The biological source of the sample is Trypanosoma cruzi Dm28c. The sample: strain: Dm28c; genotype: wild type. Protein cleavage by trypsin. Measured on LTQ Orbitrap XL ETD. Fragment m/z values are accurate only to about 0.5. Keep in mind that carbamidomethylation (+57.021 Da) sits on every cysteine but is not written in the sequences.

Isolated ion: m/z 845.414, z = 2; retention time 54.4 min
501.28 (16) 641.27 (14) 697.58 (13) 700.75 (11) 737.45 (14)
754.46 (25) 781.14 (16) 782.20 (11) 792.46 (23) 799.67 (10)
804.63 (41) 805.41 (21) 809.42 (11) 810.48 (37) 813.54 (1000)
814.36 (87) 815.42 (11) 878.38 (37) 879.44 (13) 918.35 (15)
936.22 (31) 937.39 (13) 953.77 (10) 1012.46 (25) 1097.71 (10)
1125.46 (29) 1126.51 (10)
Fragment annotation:
810.48: b(7)
1125.46: b(9)
792.46: b(7)-H2O
1126.51: b(9) 13C
First choice: [Acetyl]-MNAVRPVWESGVM[Oxidation]R
Certainty: about even, 40%
Competing matches: [Acetyl]-M[Oxidation]NAVRPVWESGVMR [less likely, 15%]
Too few site-determining ions to place the modification firmly.
Observed mass: 1688.813 Da